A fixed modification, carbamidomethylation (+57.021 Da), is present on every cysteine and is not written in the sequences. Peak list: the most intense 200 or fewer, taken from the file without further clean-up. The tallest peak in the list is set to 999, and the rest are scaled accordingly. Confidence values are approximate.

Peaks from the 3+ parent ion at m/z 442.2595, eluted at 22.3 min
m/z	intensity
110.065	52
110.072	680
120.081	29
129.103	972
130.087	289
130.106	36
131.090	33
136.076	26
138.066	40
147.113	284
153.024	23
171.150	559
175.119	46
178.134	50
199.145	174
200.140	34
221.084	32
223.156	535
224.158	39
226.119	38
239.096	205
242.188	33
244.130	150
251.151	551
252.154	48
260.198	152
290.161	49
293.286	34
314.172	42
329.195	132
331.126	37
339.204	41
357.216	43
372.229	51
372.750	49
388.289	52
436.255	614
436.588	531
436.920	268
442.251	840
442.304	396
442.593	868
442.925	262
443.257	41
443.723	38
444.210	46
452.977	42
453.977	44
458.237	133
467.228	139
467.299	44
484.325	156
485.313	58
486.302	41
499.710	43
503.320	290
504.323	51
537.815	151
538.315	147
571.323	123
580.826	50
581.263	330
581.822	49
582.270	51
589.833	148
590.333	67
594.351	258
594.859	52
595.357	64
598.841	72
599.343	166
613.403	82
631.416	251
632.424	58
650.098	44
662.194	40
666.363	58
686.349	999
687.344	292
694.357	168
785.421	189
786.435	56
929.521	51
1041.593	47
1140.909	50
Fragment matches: y1+ at 147.11, y2+ at 260.20, y3+ at 388.29, y4+ at 503.32, y5+ at 631.42, y6++ at 372.75, y9++ at 537.82, y10++ at 594.35, b2+ at 251.15, b4+ at 467.23, b5+ at 581.26, b6+ at 694.36, b10++ at 589.83, y1-H2O+ at 129.10, y1-NH3+ at 130.09, y2-H2O+ at 242.19, y4-H2O+ at 485.31, y4-NH3+ at 486.30, y5-H2O+ at 613.40, b10-H2O++ at 580.83, a2+ at 223.16, a6+ at 666.36, p-H2O+++ at 436.26, internal-KD at 244.13, internal-SEN at 331.13, internal-IKD at 357.22, internal-LSEN at 444.21, H immonium at 110.07, y1-H2O+ iso1 at 130.11, y1-NH3+ iso1 at 131.09, a2+ iso1 at 224.16, b2+ iso1 at 252.15, p-H2O+++ iso1 at 436.59, p-H2O+++ iso2 at 436.92, y4+ iso1 at 504.32, y9++ iso1 at 538.32, b5+ iso1 at 582.27, b10++ iso1 at 590.33, y5+ iso1 at 632.42
Candidate sequences:
1. HLSENIKDKLK - 99%
Mods: none; Theoretical neutral mass: 1323.7510 Da; Mass error: +4.2 ppm; From protein: Dynein light chain Tctex-type protein 2B (DYNLT2B, Q8WW35); Residues the ladder does not order: S3-E4

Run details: The sample was taken from Homo sapiens. Proteolysis was carried out with trypsin. Fragmentation mode: HCD.